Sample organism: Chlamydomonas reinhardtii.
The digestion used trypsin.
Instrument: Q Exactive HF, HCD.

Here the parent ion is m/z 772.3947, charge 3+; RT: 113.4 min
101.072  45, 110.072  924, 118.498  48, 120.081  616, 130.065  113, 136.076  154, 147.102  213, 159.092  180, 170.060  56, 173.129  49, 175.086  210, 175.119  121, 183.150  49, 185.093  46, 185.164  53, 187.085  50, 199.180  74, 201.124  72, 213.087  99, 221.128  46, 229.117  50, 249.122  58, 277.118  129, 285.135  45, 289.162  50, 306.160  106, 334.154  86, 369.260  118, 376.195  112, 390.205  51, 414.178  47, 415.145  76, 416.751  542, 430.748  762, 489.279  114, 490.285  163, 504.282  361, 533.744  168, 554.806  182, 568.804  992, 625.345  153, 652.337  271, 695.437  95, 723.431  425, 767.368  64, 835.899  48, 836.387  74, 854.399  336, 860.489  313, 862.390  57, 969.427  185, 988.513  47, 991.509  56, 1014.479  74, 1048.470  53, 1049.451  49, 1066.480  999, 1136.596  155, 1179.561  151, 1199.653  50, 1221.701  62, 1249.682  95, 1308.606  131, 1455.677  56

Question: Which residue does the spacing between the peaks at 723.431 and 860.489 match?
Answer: Here the gap is 137.058, a match for histidine (H) with its residue mass of 137.059.

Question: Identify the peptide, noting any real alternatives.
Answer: VLRPWAHFELPDSDYLSGGR - 99%

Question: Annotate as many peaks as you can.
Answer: 110.07 [immonium H] | 120.08 [immonium F] | 136.08 [immonium Y] | 159.09 [immonium W] | 173.13 [int LS-28] | 175.12 [y(1)] | 185.09 [int PD-28] | 185.16 [a(2)] | 201.12 [int LS] | 213.09 [int PD] | 249.12 [int FE-28] | 277.12 [int FE] | 285.14 [int HF] | 289.16 [y(3)] | 369.26 [b(3)] | 376.20 [y(4)] | 390.21 [int FEL] | 414.18 [int HFE] | 415.15 [int PDSD] | 430.75 [b(7)(2+)] | 489.28 [y(5)] | 504.28 [b(8)(2+)] | 533.74 [y(10)(2+)] | 568.80 [b(9)(2+)] | 625.35 [b(10)(2+)] | 652.34 [y(6)] | 695.44 [a(6)] | 723.43 [b(6)] | 767.37 [y(7)] | 836.39 [y(8)-18] | 854.40 [y(8)] | 860.49 [b(7)] | 969.43 [y(9)] | 1048.47 [y(10)-18] | 1049.45 [y(10)-17] | 1066.48 [y(10)] | 1136.60 [b(9)] | 1179.56 [y(11)] | 1249.68 [b(10)] | 1308.61 [y(12)] | 1455.68 [y(13)]